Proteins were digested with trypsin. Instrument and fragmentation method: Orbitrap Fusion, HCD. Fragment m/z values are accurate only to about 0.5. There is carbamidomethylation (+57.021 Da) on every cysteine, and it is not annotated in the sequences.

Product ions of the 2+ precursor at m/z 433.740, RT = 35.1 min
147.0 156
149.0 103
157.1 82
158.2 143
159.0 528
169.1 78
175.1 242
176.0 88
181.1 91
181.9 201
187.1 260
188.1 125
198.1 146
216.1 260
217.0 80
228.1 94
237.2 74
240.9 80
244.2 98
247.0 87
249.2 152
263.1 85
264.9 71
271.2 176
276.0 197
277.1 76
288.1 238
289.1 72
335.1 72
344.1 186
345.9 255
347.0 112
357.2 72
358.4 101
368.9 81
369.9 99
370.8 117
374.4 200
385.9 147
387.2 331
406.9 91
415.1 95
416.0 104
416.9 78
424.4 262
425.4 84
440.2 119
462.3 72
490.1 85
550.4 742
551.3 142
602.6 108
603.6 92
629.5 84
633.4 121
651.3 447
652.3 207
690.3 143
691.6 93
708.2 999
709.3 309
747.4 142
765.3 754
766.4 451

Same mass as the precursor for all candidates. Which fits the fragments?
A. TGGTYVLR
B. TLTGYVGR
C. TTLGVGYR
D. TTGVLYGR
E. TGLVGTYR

Answer: A
Matching b and y ions: 10 for A, 5 for B, 4 for C, 2 for D and 5 for E.

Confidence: 99%
Ion assignments: y1 at 175.1 | y2 at 288.1 | y3 at 387.2 | y4 at 550.4 | y5 at 651.3 | y6 at 708.2 | y7 at 765.3 | b2 at 159.0 | b3 at 216.1 | y1-H2O at 157.1 | y6-H2O at 690.3 | b3-H2O at 198.1 | y4 iso1 at 551.3 | y5 iso1 at 652.3 | y6 iso1 at 709.3 | y7 iso1 at 766.4